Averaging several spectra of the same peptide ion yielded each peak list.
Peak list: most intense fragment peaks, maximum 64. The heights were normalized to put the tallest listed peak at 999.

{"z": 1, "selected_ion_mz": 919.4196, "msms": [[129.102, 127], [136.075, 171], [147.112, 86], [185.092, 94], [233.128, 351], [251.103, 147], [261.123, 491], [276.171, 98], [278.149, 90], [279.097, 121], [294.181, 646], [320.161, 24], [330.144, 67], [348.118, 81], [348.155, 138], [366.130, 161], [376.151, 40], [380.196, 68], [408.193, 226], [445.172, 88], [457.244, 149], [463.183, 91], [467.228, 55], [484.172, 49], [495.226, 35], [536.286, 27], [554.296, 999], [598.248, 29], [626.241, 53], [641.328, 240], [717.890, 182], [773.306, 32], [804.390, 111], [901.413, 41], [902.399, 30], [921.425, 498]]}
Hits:
* DYSPYFK: secure
Bond coverage: 6 of 6
Fragment annotation:
129.102: y1-18
136.075: imm Y
147.112: y1
185.092: int. SP
233.128: int. PY-28
251.103: a2
261.123: int. PY
276.171: y2-18
279.097: b2
294.181: y2
330.144: int. YSP-18
348.155: int. YSP
366.130: b3
408.193: int. PYF
445.172: b4-18
457.244: y3
463.183: b4
495.226: int. SPYF
536.286: y4-18
554.296: y4
598.248: a5
626.241: b5
641.328: y5
773.306: b6
804.390: y6
901.413: precursor-18
902.399: precursor-17

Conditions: Sample origin: Homo sapiens. The technique used to fragment the peptides was HCD.